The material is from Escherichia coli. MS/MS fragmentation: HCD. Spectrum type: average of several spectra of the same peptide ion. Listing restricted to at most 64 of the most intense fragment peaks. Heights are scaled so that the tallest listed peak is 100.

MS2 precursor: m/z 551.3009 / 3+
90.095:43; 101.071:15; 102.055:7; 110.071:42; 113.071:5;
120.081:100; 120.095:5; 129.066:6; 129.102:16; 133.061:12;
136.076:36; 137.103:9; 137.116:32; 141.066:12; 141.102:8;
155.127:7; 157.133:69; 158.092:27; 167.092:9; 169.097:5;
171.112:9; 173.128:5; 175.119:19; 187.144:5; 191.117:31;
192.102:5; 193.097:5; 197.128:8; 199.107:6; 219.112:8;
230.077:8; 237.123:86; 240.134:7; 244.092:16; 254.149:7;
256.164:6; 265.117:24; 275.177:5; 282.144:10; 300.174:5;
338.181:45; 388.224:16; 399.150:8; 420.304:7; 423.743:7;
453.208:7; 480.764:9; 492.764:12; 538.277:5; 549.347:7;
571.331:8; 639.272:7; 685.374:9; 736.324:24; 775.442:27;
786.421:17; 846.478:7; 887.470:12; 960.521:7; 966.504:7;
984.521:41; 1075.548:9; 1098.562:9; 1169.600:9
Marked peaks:
y4	571.331
y5	685.374
y6	786.421
y7	887.470
y8	984.521
y8++	492.764
y9	1098.562
y10	1169.600
y8-H2O	966.504
b3-NH3	282.144
a2	157.133
internal-ALA	256.164
imm Y	136.076
Peptide matches:
1. AINALANPTTNSYK[Label:13C(6)15N(2)]R[Label:13C(6)15N(4)] (confidence 99%)
Mods: a heavy SILAC label on K14 and a heavy SILAC label on R15 | Monoisotopic mass: 1650.8808 Da | Cleavages seen: 7 of 14 | From protein: Glutamine synthetase (glnA, P0A9C5)